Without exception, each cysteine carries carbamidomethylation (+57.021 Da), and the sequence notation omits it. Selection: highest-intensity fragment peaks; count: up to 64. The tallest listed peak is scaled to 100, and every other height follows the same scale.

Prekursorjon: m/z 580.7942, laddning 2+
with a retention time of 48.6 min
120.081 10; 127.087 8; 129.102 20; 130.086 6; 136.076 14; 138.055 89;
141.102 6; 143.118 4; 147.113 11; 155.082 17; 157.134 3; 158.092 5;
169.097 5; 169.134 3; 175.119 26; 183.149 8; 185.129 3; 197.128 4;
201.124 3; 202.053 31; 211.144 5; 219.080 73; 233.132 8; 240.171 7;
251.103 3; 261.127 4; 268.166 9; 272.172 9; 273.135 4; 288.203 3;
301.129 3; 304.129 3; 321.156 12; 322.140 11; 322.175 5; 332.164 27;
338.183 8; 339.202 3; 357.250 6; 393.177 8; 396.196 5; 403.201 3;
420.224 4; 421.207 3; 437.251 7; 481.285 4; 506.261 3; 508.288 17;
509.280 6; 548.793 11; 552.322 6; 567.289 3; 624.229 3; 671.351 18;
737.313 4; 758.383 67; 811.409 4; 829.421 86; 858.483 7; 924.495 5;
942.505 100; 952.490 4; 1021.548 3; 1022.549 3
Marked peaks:
y(1) +R: 175.119
y(2) +Y: 338.183
y(3) +V: 437.251
y(4) +A: 508.288
y(5) +Y: 671.351
y(6) +S: 758.383
y(7) +A: 829.421
y(8) +L: 942.505
b(2) +AM(ox): 219.080
b(3) +L: 332.164
b(4) +A: 403.201
y(1)-NH3: 158.092
y(2)-NH3: 321.156
y(3)-NH3: 420.224
y(7)-H2O: 811.409
y(8)-H2O: 924.495
b(2)-CH4SO: 155.082
b(3)-CH4SO: 268.166
b(4)-CH4SO: 339.202
precursor-CH4SO^2+: 548.793
internal-LA-CO: 157.134
internal-LA: 185.129
internal-M(ox)L-CO: 233.132
internal-SY: 251.103
internal-M(ox)L: 261.127
internal-ASY-H2O: 304.129
internal-ASY: 322.140
internal-ASYA: 393.177
internal-SYAV: 421.207
immonium Y: 136.076
Potential peptides:
- AM(ox)LASYAVYR (0.99)
Mass error: +3.7 ppm; Explained intensity: 65%; Protein match: Delta-1-pyrroline-5-carboxylate dehydrogenase, mitochondrial (ALDH4A1, P30038); Location: 238-247; Protein's organism: Homo sapiens; Residues the ladder does not order: A1-M2

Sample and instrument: Source species: Homo sapiens. The sample: clinical group: histologically normal; time: fetal; material: liver; extract: basic reversed-phase peptide fractionation; method: basic reversed-phase fractionation, LTQ Orbitrap Elite; fraction: 32. Fragmentation type: HCD.